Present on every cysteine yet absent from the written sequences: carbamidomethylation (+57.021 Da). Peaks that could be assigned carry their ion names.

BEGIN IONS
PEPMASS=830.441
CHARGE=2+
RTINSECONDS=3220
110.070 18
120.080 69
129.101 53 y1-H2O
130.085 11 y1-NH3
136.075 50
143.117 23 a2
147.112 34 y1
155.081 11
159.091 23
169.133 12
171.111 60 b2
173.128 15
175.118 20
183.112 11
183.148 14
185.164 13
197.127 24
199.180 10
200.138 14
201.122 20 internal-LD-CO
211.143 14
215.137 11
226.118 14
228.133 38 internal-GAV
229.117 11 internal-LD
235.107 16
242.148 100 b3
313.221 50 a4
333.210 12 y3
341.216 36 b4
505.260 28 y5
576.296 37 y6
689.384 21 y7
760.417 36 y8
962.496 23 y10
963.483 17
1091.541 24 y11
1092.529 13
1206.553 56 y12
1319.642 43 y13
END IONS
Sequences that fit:
1) LGAVLDEMAAIAGDSVK, probability 90%
Mods: none; Intensity explained: 65%; Bonds covered: 12 of 16; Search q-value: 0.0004; Order not shown by the fragments: L1-G2, M8-A9, G13-D14, S15-V16

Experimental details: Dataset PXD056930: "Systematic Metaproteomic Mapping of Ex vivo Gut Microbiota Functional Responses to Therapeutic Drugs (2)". Conditions of this sample: organism: human gut metagenome; material: feces (ex vivo cultured gut microbiota). The proteins were cleaved with trypsin. Spectra were recorded on Orbitrap Exploris 480 using HCD fragmentation.